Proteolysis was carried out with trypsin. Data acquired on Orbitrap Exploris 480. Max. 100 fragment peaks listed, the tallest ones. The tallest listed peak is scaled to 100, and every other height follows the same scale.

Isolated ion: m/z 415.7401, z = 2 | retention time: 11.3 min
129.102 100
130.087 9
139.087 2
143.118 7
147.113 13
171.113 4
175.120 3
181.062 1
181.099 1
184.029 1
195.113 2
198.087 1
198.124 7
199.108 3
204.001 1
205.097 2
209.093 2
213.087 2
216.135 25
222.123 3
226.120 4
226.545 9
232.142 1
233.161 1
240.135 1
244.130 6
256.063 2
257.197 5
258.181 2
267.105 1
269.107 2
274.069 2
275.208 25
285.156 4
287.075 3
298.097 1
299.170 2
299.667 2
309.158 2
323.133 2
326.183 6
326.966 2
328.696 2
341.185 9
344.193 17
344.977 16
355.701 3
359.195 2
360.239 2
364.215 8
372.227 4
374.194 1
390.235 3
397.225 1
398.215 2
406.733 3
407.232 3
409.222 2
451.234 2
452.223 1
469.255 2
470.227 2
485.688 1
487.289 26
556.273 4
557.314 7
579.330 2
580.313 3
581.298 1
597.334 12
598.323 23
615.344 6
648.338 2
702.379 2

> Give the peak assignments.
129.102 is y1-H2O, 130.087 is y1-NH3, 147.113 is y1, 198.124 is b2-H2O, 199.108 is b2-NH3, 213.087 is internal-PD, 216.135 is b2, 226.120 is internal-QP, 244.130 is internal-DK, 257.197 is y2-H2O, 258.181 is y2-NH3, 275.208 is y2, 299.170 is y5-H2O^2, 299.667 is y5-NH3^2, 326.183 is b3-H2O, 341.185 is internal-PDK, 344.193 is b3, 372.227 is y6^2, 390.235 is y3, 406.733 is p-H2O^2, 407.232 is p-NH3^2, 487.289 is y4, 556.273 is b5, 597.334 is y5-H2O, 598.323 is y5-NH3, 615.344 is y5

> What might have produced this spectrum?
#1 SKQPDKK [confident, 99%]

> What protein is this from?
Diguanylate cyclase (GGDEF) domain-containing protein (Ferpe_0785, H9UBK9), residues 339 to 345.